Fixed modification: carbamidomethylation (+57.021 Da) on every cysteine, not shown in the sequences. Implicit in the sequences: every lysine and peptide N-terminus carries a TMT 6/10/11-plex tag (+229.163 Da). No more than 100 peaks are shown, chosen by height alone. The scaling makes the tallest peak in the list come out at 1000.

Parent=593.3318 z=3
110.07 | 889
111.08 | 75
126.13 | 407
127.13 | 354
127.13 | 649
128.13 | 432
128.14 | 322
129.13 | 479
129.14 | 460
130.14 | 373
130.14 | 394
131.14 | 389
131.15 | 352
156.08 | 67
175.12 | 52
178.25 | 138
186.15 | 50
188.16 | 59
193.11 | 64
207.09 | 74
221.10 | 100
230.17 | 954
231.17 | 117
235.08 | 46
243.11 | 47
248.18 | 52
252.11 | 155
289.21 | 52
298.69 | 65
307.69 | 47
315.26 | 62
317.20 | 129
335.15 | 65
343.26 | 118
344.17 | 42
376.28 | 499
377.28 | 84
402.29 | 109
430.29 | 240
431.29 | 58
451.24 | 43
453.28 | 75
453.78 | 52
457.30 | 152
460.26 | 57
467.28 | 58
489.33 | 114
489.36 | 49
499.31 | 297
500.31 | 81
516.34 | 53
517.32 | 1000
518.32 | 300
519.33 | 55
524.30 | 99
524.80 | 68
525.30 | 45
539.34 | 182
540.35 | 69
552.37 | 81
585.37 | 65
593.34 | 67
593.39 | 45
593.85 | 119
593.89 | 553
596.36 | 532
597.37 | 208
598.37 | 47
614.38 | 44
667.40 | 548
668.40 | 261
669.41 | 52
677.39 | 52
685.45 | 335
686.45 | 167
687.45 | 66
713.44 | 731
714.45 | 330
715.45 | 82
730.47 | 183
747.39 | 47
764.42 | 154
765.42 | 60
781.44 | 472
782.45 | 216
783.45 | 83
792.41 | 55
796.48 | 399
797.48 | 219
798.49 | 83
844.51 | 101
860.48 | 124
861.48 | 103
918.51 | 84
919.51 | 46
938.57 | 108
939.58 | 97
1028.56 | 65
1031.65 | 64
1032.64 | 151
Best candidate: SLSPVM(+15.99)HNAGYK 99%
PTMs: oxidation on M6 | Theoretical neutral mass: 1776.9598 Da | Matched intensity: 82% | Bond coverage: 11 of 11 | Organism: Desulfitobacterium hafniense | Termini: one end was not made by the enzyme
Peak annotations: 110.07 is imm(H), 111.08 is imm(H) isotope, 126.13 is reporter ion, 127.13 is reporter ion, 127.13 is reporter ion, 128.13 is reporter ion, 128.14 is reporter ion, 129.13 is reporter ion, 129.14 is reporter ion, 130.14 is reporter ion, 130.14 is reporter ion, 131.14 is reporter ion, 131.15 is reporter ion, 230.17 is whole tag, 231.17 is whole tag isotope, 243.11 is int NAG, 252.11 is int HN, 289.21 is a1, 298.69 is y3++, 317.20 is b1, 344.17 is int PVM(+15.99), 376.28 is y1, 377.28 is y1 isotope, 402.29 is a2, 430.29 is b2, 431.29 is b2 isotope, 451.24 is y6-NH3++, 489.33 is a3, 499.31 is b3-H2O, 500.31 is b3-H2O isotope, 517.32 is b3, 518.32 is b3 isotope, 519.33 is b3 2nd isotope, 539.34 is y2, 540.35 is y2 isotope, 596.36 is y3, 597.37 is y3 isotope, 598.37 is y3 2nd isotope, 614.38 is b4, 667.40 is y4, 668.40 is y4 isotope, 669.41 is y4 2nd isotope, 685.45 is a5, 686.45 is a5 isotope, 687.45 is a5 2nd isotope, 713.44 is b5, 714.45 is b5 isotope, 715.45 is b5 2nd isotope, 764.42 is y5-NH3, 765.42 is y5-NH3 isotope, 781.44 is y5, 782.45 is y5 isotope, 783.45 is y5 2nd isotope, 796.48 is b6-CH4SO, 797.48 is b6-CH4SO isotope, 798.49 is b6-CH4SO 2nd isotope, 860.48 is b6, 861.48 is b6 isotope, 918.51 is y6, 919.51 is y6 isotope

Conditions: The sample was sourced from Desulfitobacterium hafniense DCB-2. Conditions of this sample: strain: DCB-2; material: cells; extract: OFF-Gel peptide fraction; fraction: 12. Proteins were digested with trypsin. How were the spectra acquired? On Orbitrap Fusion Lumos, using HCD.